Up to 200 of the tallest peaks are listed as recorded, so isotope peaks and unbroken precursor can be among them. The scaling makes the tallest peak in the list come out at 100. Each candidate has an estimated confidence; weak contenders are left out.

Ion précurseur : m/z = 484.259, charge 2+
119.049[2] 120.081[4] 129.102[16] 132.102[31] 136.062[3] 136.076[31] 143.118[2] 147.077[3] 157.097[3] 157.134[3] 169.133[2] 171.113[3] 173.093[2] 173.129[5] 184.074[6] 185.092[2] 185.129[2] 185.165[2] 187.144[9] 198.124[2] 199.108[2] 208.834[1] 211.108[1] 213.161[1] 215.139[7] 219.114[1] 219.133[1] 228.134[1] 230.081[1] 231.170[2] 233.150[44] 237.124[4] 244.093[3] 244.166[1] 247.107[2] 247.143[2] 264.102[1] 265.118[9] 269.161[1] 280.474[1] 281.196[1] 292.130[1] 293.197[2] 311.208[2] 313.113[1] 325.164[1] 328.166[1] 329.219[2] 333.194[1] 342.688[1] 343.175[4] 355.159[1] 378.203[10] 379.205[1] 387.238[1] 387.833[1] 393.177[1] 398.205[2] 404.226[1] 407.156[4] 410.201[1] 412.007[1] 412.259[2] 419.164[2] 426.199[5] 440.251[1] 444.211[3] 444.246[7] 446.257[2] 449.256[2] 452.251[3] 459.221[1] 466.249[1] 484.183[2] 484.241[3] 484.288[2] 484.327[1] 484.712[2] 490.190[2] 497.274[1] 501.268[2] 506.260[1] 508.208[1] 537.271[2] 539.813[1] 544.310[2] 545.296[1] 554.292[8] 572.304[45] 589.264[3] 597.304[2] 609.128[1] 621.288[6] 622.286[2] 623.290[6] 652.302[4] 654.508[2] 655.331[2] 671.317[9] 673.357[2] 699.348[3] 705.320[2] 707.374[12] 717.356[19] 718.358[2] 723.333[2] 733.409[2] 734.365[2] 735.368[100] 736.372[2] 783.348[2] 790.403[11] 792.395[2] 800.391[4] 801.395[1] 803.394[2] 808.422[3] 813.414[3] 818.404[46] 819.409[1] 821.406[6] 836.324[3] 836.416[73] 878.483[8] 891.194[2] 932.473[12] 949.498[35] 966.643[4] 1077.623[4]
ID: KSIDGAYTI
ID confidence: 0.99
PTMs: none
Chemical formula: C43H70N10O15
Backbone bonds with an ion: 6 of 8
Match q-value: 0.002
From protein: Vascular cell adhesion protein 1 (VCAM1, P19320)
Residues: 647-655
Taxon: Homo sapiens
Assigned peaks: 735.37 is b7, 836.42 is b8, 818.40 is b8-H2O, 572.30 is b6, 233.15 is y2, 132.10 is y1, 136.08 is Imm-Y, 717.36 is b7-H2O, 707.37 is a7, 378.20 is y3-H2O, 265.12 is internal YT, 554.29 is b6-H2O, 444.25 is b4, 215.14 is y2-H2O, 621.29 is y6-H2O, 821.41 is y8-H2O, 237.12 is internal YT-CO, 407.16 is internal DGAY, 244.09 is internal DGA, 808.42 is a8, 501.27 is b5, 544.31 is a6, 311.21 is b3-H2O, 736.37 is b7 isotope, 247.11 is internal YT-H2O, 622.29 is y6-H2O isotope, 329.22 is b3, 198.12 is b2-H2O, 718.36 is b7-H2O isotope, 199.11 is b2-NH3, 393.18 is internal GAYT, 506.26 is y5-H2O, 410.20 is b8-NH3^2, 292.13 is internal GAY, 819.41 is b8-H2O isotope, 379.21 is y3-H2O isotope

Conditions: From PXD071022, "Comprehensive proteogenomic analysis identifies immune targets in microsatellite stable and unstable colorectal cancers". Source species: Homo sapiens. Sample conditions: material: primary tumor tissue (colon); clinical group: gastrointestinal stromal tumor; extract: HLA class I peptides (W6/32 immunoprecipitation). No protease step here; the peptides were measured undigested. The mass spectrometer used for acquisition was Orbitrap Ascend.